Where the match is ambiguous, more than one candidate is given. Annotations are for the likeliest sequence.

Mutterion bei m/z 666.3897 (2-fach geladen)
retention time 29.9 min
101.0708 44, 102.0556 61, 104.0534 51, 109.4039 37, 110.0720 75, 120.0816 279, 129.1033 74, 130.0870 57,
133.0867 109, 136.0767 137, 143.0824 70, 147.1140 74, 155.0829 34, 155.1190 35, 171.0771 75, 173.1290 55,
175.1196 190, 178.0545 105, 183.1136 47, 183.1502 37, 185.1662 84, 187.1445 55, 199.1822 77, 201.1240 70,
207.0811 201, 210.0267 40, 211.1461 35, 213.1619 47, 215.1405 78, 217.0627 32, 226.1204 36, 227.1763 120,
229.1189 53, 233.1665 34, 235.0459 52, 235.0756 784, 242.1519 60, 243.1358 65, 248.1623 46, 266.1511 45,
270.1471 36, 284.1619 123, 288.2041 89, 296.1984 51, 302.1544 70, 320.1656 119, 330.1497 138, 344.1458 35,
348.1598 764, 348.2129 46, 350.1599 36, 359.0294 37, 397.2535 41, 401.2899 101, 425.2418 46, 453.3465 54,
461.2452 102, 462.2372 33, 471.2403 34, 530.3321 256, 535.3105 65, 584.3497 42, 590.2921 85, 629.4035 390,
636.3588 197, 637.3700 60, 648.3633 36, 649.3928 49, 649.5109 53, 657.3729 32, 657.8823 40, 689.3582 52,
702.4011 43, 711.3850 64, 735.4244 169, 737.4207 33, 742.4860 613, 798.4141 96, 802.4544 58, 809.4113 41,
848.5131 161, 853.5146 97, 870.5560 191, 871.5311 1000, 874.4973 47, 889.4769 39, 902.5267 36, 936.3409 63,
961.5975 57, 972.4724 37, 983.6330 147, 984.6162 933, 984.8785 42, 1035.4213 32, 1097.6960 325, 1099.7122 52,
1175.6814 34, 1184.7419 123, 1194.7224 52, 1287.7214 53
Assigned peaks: 102.0556 (Imm-E) | 104.0534 (Imm-M) | 171.0771 (b2-CH4SO) | 173.1290 (int(SL-CO)) | 175.1196 (y1) | 183.1136 (int(SL-H2O)) | 185.1662 (int(LV-CO)) | 199.1822 (int(LL-CO)) | 201.1240 (int(SL)) | 207.0811 (a2) | 213.1619 (int(LV)) | 215.1405 (int(LQ[Deamidated]-CO)) | 217.0627 (b2-H2O) | 227.1763 (int(LL)) | 229.1189 (int(VE)) | 235.0756 (b2) | 243.1358 (int(LQ[Deamidated])) | 284.1619 (b3-CH4SO) | 288.2041 (y2) | 320.1656 (a3) | 330.1497 (b3-H2O) | 348.1598 (b3) | 401.2899 (y3) | 461.2452 (b4) | 530.3321 (y4) | 584.3497 (y10-NH3++) | 590.2921 (b5) | 629.4035 (y5) | 657.3729 (p-H2O++) | 657.8823 (p-NH3++) | 742.4860 (y6) | 853.5146 (y7-H2O) | 871.5311 (y7) | 984.6162 (y8) | 1097.6960 (y9) | 1184.7419 (y10)
Best hit: M[Oxidation]SLLQ[Deamidated]LVEILR
Match probability: 99%
Also possible: -
Calculated mass: 1330.7530 Da | Intensity explained: 64% | Bond coverage: 10 of 10 | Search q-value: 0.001 | Measured neutral mass: 1330.765 Da

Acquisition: The specimen is from Mus musculus. The peptides come from proteins digested with trypsin. Tandem mass spectra were obtained on Orbitrap Exploris 480 by means of HCD fragmentation.